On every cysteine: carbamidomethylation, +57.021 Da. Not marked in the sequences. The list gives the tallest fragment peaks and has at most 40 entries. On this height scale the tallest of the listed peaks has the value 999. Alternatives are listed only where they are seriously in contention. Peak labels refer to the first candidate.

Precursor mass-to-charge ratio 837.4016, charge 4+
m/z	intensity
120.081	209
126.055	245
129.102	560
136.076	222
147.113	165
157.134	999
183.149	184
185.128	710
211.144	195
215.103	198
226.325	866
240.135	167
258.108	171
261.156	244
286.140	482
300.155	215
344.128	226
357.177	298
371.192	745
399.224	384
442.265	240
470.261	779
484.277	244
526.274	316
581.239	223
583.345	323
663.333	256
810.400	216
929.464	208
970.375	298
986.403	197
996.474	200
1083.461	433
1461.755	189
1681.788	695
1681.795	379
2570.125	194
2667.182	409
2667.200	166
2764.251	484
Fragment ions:
- 261.16: y2
- 526.27: y4
- 663.33: y5
- 810.40: y6
- 996.47: y7
- 1681.79: y13
- 2570.13: y21
- 2667.18: y22
- 2764.25: y23
- 185.13: b2
- 399.22: b4
- 470.26: b5
- 583.35: b6
- 157.13: a2
- 442.27: a5
- 183.15: internal LP-CO
- 211.14: internal LP
- 215.10: internal VD
- 286.14: internal VDA
- 300.16: internal DAL
- 344.13: internal PMD
- 581.24: internal PPPCE
- 120.08: imm. F
Match: AIVDALPPPCESACALPMDVDKWFHHQKN
Reliability: 0.90
Next best: nothing close
PTMs: only the fixed ones; Formula: C148H224N40O43S3; Intensity explained: 60%; Backbone bonds with an ion: 12 of 28; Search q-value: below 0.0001; Protein: inorganic diphosphatase (Ppa1, Q499R7); Protein positions: 303-331; Measured neutral mass: 3345.577 Da; Residues the ladder does not order: A1-I2, V3-D4, P9-L16, P17-K22, H26-Q27, K28-N29

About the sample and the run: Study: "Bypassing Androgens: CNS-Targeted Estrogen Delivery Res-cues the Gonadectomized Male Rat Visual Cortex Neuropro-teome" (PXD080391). The sample was taken from Rattus norvegicus. The sample: strain: Brown Norway; material: visual cortex. The digesting enzyme was trypsin. Instrument of acquisition: Orbitrap Exploris 480.